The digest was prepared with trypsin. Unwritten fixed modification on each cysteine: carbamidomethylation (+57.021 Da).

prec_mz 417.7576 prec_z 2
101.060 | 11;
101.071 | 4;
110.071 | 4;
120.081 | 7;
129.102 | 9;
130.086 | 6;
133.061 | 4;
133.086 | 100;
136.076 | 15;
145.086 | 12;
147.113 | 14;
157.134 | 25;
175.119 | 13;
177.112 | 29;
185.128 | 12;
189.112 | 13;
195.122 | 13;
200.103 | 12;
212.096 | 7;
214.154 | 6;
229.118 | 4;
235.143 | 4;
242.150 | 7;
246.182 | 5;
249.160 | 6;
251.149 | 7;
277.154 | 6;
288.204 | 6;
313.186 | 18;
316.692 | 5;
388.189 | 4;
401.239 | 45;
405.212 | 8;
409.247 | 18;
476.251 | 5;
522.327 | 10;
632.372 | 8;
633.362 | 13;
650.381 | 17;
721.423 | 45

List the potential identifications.
IAQIYVK
Confidence: 0.99

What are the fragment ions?
721.423 -> y6, 157.134 -> a2, 313.186 -> b3, 409.247 -> y3, 650.381 -> y5, 136.076 -> immonium Y, 147.113 -> y1, 633.362 -> y5-NH3, 185.128 -> b2, 522.327 -> y4, 129.102 -> y1-H2O, 405.212 -> internal QIY, 130.086 -> y1-NH3, 246.182 -> y2, 476.251 -> internal AQIY, 101.071 -> immonium Q